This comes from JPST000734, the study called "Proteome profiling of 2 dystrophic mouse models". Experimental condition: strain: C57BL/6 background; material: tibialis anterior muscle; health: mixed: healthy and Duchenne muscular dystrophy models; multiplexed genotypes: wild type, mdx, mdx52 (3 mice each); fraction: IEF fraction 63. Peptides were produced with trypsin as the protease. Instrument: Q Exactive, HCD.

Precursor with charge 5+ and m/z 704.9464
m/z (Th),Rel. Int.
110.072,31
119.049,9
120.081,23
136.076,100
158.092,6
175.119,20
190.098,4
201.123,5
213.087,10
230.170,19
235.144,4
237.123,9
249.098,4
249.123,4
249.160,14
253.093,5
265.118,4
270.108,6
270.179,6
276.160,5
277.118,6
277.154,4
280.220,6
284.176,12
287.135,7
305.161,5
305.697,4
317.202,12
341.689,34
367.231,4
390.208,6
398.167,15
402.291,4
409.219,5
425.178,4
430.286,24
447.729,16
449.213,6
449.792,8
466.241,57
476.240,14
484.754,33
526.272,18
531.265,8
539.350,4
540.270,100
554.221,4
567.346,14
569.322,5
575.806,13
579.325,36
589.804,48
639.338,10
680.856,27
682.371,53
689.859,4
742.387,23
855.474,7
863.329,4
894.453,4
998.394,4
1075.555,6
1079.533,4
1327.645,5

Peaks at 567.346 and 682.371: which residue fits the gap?
The residue mass of aspartate (D) is 115.027, which matches the gap of 115.025.

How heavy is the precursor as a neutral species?
3519.696 Da, from (m/z − 1.00728) × 5.

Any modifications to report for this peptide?
The answer is yes: a TMT 6/10/11-plex tag on the N-terminus.

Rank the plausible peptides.
[+229.1629]-SLHDPDGQVVTYVSEAHEHDGYLYLGSFR, firm, 99%

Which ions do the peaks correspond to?
y1 +R = 175.119, y3 +SF = 409.219, y4 +G = 466.241, y5 +L = 579.325, y6 +Y = 742.387, y7 +L = 855.474, y9 +GY = 1075.555, y11 +HD = 1327.645, b1 +[+229.1629]-S = 317.202, b2 +L = 430.286, b3 +H = 567.346, b3++ = 284.176, b4 +D = 682.371, b4++ = 341.689, b6 +PD = 894.453, b6++ = 447.729, b7++ +G = 476.240, b8 +Q = 1079.533, b8++ = 540.270, b9++ +V = 589.804, b10++ +V = 639.338, b11++ +T = 689.859, y1-NH3 = 158.092, y2-NH3 = 305.161, y4-NH3 = 449.213, b8-H2O++ = 531.265, b11-H2O++ = 680.856, a2 = 402.291, a3 = 539.350, internal-VT = 201.123, internal-DP = 213.087, internal-TY-CO = 237.123, internal-YL-CO = 249.160, internal-HD = 253.093, internal-TY = 265.118, internal-PDG = 270.108, internal-YL = 277.154, internal-PDGQ = 398.167, internal-SEAH = 425.178, immonium H = 110.072, immonium F = 120.081, immonium Y = 136.076, intact tag = 230.170

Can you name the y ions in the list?
y1, y3, y4, y5, y6, y7, y9 and y11.

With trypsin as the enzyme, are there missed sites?
None.